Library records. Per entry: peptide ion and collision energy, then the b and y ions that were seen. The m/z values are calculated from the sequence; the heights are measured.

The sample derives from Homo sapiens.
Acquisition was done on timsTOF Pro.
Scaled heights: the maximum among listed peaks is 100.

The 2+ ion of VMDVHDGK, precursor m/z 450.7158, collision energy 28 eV
231.12 / 19 = b2;
319.16 / 72 = y3;
346.14 / 58 = b3;
456.22 / 54 = y4;
555.29 / 65 = y5;
670.32 / 82 = y6;
801.36 / 100 = y7

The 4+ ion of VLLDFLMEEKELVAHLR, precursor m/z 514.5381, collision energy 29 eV
213.16 / 12 = b2;
288.20 / 79 = y2;
298.19 / 91 = y5++;
425.26 / 13 = y3;
483.30 / 13 = y8++;
496.30 / 86 = y4;
547.82 / 36 = y9++;
595.37 / 56 = y5;
612.34 / 100 = y10++;
674.35 / 12 = b11++;
677.86 / 79 = y11++;
708.45 / 66 = y6;
730.89 / 67 = b12++;
734.40 / 37 = y12++;
807.94 / 87 = y13++;
837.49 / 64 = y7;
865.45 / 84 = y14++;
884.47 / 13 = b15++;
921.99 / 72 = y15++;
965.59 / 42 = y8;
1094.63 / 13 = y9;
1223.67 / 51 = y10

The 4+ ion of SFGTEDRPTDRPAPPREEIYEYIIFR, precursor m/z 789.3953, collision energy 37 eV
292.13 / 21 = b3;
435.27 / 17 = y3;
548.36 / 18 = y4;
631.79 / 58 = b11++;
637.25 / 10 = b6;
680.32 / 100 = b12++;
711.42 / 60 = y5;
715.84 / 65 = b13++;
793.35 / 29 = b7;
840.46 / 11 = y6;
862.95 / 37 = y13++;
947.00 / 35 = y15++;
1003.52 / 8 = y7;
1106.47 / 8 = b10;
1116.61 / 20 = y8

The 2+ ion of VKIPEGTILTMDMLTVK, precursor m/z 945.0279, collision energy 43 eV
228.17 / 83 = b2;
246.18 / 35 = y2;
341.25 / 100 = b3;
347.23 / 30 = y3;
438.31 / 21 = b4;
460.31 / 17 = y4;
567.35 / 17 = b5;
591.35 / 28 = y5;
624.37 / 14 = b6;
706.38 / 39 = y6;
725.42 / 15 = b7;
837.42 / 13 = y7;
838.50 / 13 = b8;
938.47 / 19 = y8;
951.59 / 22 = b9;
1051.55 / 22 = y9;
1052.64 / 10 = b10;
1164.64 / 8 = y10;
1183.68 / 3 = b11;
1298.70 / 22 = b12;
1322.71 / 8 = y12;
1451.75 / 12 = y13;
1548.80 / 9 = y14;
1661.89 / 15 = y15

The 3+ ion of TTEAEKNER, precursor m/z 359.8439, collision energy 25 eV
304.16 / 46 = y2;
338.17 / 32 = y5++;
373.69 / 45 = y6++;
418.20 / 55 = y3;
438.21 / 36 = y7++;
488.74 / 62 = y8++;
546.30 / 100 = y4;
675.34 / 63 = y5;
746.38 / 68 = y6;
875.42 / 28 = y7

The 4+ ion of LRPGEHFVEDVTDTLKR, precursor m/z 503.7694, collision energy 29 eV
270.19 / 26 = b2;
303.21 / 41 = y2;
345.69 / 39 = b6++;
367.21 / 34 = y6++;
416.30 / 48 = y3;
419.22 / 60 = b7++;
424.27 / 12 = b4;
468.76 / 44 = b8++;
474.26 / 46 = y8++;
517.35 / 100 = y4;
533.28 / 18 = b9++;
538.78 / 19 = y9++;
553.31 / 93 = b5;
588.32 / 20 = y10++;
590.79 / 45 = b10++;
632.37 / 85 = y5;
640.33 / 27 = b11++;
690.37 / 68 = b6;
733.42 / 7 = y6;
798.89 / 28 = b14++;
823.41 / 28 = y14++;
832.49 / 63 = y7;
837.44 / 20 = b7;
936.51 / 24 = b8;
947.52 / 15 = y8;
1065.55 / 14 = b9;
1076.56 / 22 = y9;
1180.57 / 28 = b10

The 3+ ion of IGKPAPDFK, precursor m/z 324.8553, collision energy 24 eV
253.63 / 81 = y4++;
294.18 / 100 = y2;
299.21 / 8 = b3;
337.68 / 17 = y6++;
409.21 / 24 = y3;
506.26 / 79 = y4;
577.30 / 27 = y5;
674.35 / 40 = y6

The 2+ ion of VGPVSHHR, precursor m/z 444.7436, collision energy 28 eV
312.18 / 41 = y2;
449.24 / 47 = y3;
536.27 / 100 = y4;
635.34 / 77 = y5;
732.39 / 21 = y6;
789.41 / 34 = y7

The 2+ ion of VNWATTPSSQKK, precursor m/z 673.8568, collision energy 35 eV
214.12 / 34 = b2;
275.21 / 16 = y2;
400.20 / 31 = b3;
403.27 / 40 = y3;
471.24 / 27 = b4;
490.30 / 16 = y4;
577.33 / 17 = y5;
673.33 / 31 = b6;
674.38 / 100 = y6;
770.38 / 7 = b7;
775.43 / 54 = y7;
876.48 / 56 = y8;
947.52 / 70 = y9;
1133.59 / 15 = y10

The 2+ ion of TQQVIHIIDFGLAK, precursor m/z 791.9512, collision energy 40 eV
218.15 / 54 = y2;
230.11 / 69 = b2;
331.23 / 42 = y3;
358.17 / 20 = b3;
388.26 / 85 = y4;
457.24 / 79 = b4;
535.32 / 95 = y5;
570.32 / 22 = b5;
650.35 / 50 = y6;
707.38 / 46 = b6;
763.43 / 41 = y7;
820.47 / 32 = b7;
876.52 / 19 = y8;
933.55 / 53 = b8;
1013.58 / 100 = y9;
1048.58 / 23 = b9;
1126.66 / 42 = y10;
1225.73 / 22 = y11;
1252.67 / 56 = b11

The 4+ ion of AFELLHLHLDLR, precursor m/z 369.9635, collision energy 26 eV
288.20 / 100 = y2;
327.19 / 55 = y5++;
403.23 / 94 = y3;
452.26 / 63 = y7++;
481.27 / 65 = b8++;
508.80 / 17 = y8++;
516.31 / 55 = y4;
565.35 / 22 = y9++;
653.37 / 82 = y5;
766.46 / 47 = y6;
903.52 / 29 = y7;
1016.60 / 22 = y8

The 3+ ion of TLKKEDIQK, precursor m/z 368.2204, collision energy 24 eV
275.17 / 32 = y2;
358.20 / 72 = b6++;
388.26 / 15 = y3;
444.76 / 39 = y7++;
503.28 / 85 = y4;
600.37 / 22 = b5;
632.33 / 18 = y5;
715.40 / 13 = b6;
760.42 / 100 = y6;
828.48 / 17 = b7;
888.51 / 34 = y7